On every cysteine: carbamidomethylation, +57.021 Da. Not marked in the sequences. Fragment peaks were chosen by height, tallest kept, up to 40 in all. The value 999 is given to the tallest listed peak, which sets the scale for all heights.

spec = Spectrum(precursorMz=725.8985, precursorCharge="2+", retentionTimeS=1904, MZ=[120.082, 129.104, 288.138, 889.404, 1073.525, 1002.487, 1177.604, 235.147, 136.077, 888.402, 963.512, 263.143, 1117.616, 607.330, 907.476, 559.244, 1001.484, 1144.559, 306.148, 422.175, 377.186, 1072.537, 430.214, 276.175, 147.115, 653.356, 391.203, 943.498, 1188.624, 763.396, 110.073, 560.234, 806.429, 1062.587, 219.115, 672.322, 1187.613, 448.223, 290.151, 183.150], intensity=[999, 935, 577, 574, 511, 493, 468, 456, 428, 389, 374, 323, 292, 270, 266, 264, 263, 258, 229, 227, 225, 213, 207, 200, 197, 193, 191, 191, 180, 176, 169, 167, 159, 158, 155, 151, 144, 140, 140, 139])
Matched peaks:
- 235.147: a2
- 136.077: imm(Y)
- 263.143: b2
- 1117.616: y10
- 607.330: y5
- 907.476: y8
- 806.429: y7
Rank 1: YVAPLTAQPATYR
Confidence: very likely
Calculated monoisotopic mass: 1449.7616 Da
Precursor mass error: +14.3 ppm
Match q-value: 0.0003
Protein's organism: Homo sapiens
Observed mass: 1449.782 Da
Stretches of unproven order: Y1-V2, P4-L5, A7-Q8, P9-R13

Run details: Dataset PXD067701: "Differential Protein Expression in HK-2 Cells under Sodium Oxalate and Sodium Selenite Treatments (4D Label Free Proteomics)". Species sampled: Homo sapiens. Sample conditions: strain: HK-2; material: cells. Peptides were generated by digestion with trypsin. MS/MS on Q Exactive, fragmentation by HCD.